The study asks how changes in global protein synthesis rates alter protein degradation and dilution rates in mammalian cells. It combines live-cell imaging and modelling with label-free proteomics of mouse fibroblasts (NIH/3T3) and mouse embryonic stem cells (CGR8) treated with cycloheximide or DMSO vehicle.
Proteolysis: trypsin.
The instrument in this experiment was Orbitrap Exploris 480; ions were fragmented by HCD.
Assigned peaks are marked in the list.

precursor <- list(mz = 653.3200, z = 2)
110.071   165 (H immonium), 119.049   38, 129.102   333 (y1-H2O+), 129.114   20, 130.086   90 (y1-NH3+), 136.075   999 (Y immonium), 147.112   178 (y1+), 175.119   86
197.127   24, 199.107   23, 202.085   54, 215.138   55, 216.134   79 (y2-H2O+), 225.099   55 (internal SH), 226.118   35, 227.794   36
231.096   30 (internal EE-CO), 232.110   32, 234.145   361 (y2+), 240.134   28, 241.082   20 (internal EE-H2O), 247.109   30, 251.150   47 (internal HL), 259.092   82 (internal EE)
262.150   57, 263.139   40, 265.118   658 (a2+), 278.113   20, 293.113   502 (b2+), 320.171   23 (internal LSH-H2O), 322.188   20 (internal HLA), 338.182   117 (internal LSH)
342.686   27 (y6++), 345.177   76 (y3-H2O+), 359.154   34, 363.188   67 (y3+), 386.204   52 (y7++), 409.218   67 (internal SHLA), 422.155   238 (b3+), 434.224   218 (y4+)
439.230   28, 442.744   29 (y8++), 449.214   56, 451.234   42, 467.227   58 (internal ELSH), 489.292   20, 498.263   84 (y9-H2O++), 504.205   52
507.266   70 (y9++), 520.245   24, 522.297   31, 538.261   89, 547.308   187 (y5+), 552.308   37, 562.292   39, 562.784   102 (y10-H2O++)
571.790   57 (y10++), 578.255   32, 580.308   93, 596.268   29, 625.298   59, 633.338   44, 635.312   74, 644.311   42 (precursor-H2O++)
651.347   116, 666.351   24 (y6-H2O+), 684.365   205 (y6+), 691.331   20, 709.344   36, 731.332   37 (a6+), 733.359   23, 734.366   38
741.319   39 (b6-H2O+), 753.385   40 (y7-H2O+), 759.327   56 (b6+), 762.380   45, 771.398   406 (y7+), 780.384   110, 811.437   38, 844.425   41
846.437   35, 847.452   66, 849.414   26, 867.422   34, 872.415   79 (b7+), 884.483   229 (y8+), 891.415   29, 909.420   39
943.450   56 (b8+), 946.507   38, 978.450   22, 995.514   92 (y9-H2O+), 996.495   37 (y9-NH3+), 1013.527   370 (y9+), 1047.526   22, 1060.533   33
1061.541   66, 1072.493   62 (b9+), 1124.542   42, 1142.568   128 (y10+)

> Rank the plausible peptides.
YEELSHLAESK
Est. probability: 99%
Close rivals: none

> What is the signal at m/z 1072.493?
The peak at m/z 1072.493 comes from b9+, that is, the first 9 residues (YEELSHLAE), charge 1+.